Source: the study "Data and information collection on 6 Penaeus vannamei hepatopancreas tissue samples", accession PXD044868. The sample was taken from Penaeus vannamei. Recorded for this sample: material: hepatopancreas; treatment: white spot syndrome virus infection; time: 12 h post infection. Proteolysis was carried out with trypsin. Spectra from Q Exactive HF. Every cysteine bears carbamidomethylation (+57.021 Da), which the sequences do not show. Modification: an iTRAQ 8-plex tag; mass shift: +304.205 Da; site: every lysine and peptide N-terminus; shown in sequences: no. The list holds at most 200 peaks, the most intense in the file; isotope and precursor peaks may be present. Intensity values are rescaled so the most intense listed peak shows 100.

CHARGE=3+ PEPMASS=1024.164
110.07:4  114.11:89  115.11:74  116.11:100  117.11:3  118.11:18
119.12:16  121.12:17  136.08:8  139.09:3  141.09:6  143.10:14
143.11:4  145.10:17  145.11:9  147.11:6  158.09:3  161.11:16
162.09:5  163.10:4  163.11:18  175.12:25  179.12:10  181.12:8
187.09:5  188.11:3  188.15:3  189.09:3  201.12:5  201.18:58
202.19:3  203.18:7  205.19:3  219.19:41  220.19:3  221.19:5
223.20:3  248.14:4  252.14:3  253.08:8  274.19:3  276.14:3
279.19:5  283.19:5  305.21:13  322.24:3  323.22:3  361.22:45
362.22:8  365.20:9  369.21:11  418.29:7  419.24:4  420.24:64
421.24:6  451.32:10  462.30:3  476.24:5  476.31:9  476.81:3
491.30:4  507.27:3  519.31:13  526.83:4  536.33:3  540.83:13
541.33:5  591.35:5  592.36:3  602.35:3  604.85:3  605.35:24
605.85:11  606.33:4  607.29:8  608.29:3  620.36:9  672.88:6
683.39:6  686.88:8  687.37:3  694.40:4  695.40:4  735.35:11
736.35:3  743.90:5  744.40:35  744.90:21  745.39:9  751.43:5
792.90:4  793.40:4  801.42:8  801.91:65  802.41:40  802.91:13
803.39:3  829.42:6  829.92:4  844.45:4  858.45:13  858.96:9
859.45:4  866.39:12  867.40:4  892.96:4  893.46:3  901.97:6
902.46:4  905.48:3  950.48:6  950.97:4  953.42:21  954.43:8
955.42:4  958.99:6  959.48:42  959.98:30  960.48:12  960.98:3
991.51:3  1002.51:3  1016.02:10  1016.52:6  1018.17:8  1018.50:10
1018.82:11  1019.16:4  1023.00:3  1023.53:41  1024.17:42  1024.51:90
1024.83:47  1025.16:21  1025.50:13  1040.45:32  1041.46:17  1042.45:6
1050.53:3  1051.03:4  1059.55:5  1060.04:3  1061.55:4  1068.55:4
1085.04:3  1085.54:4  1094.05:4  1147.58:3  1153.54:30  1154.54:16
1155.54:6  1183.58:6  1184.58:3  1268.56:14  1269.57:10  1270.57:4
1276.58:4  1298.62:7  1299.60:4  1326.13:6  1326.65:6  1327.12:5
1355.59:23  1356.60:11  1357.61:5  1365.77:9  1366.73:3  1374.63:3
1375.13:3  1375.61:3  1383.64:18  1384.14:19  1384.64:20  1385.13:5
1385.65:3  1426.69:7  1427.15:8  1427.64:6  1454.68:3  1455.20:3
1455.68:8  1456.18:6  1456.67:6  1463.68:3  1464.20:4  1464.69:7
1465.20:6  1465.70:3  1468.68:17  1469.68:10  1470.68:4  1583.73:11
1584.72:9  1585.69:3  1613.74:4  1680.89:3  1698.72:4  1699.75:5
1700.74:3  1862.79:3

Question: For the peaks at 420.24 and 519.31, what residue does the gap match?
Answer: The match is valine (V): gap 99.07, residue mass 99.07.

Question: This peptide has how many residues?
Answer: It has 21 residues.

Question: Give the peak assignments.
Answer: 175.12 = y1; 274.19 = y2; 361.22 = y3; 607.29 = y5; 735.35 = y6; 866.39 = y7; 953.42 = y8; 1040.45 = y9; 1153.54 = y10; 1268.56 = y11; 1355.59 = y12; 1468.68 = y13; 1698.72 = y15; 1276.58 = y19^2; 1326.13 = y20^2; 420.24 = b1; 519.31 = b2; 476.31 = b3^2; 540.83 = b4^2; 605.35 = b5^2; 686.88 = b6^2; 744.40 = b7^2; 801.91 = b8^2; 858.45 = b9^2; 901.97 = b10^2; 959.48 = b11^2; 1016.02 = b12^2; 1059.55 = b13^2; 158.09 = y1-NH3; 792.90 = b8-H2O^2; 892.96 = b10-H2O^2; 950.48 = b11-H2O^2; 1050.53 = b13-H2O^2; 1094.05 = b14-H2O^2; 1018.17 = precursor-H2O^3; 1024.17 = precursor^3; 201.12 = internal LS; 136.08 = Y immonium; 114.11 = reporter ion; 115.11 = reporter ion; 116.11 = reporter ion; 117.11 = reporter ion; 118.11 = reporter ion; 119.12 = reporter ion; 121.12 = reporter ion; 362.22 = y3 isotope; 421.24 = b1 isotope; 541.33 = b4^2 isotope; 605.85 = b5^2 isotope; 608.29 = y5 isotope; 736.35 = y6 isotope; 744.90 = b7^2 isotope; 745.39 = b7^2 2nd isotope; 793.40 = b8-H2O^2 isotope; 802.41 = b8^2 isotope; 802.91 = b8^2 2nd isotope; 858.96 = b9^2 isotope; 867.40 = y7 isotope; 893.46 = b10-H2O^2 isotope; 902.46 = b10^2 isotope; 954.43 = y8 isotope; 955.42 = y8 2nd isotope; 959.98 = b11^2 isotope; 960.48 = b11^2 2nd isotope; 960.98 = b11^2 3rd isotope; 1016.52 = b12^2 isotope; 1018.50 = precursor-H2O^3 isotope; 1024.51 = precursor^3 isotope; 1024.83 = precursor^3 2nd isotope; 1025.16 = precursor^3 3rd isotope; 1041.46 = y9 isotope; 1042.45 = y9 2nd isotope; 1051.03 = b13-H2O^2 isotope; 1060.04 = b13^2 isotope; 1154.54 = y10 isotope; 1155.54 = y10 2nd isotope; 1269.57 = y11 isotope; 1270.57 = y11 2nd isotope; 1356.60 = y12 isotope; 1357.61 = y12 2nd isotope; 1469.68 = y13 isotope; 1470.68 = y13 2nd isotope

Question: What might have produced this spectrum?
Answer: DVKEEYDDLSDLSSMQMDSVR [almost certain]

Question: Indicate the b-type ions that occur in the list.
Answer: b1, b2, b3, b4, b5, b6, b7, b8, b9, b10, b11, b12 and b13.

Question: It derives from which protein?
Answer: Progestin membrane receptor component 1 (C7M84_000766, A0A3R7QW84), residues 195 to 215.

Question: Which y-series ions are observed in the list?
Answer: y1, y2, y3, y5, y6, y7, y8, y9, y10, y11, y12, y13, y15, y19 and y20.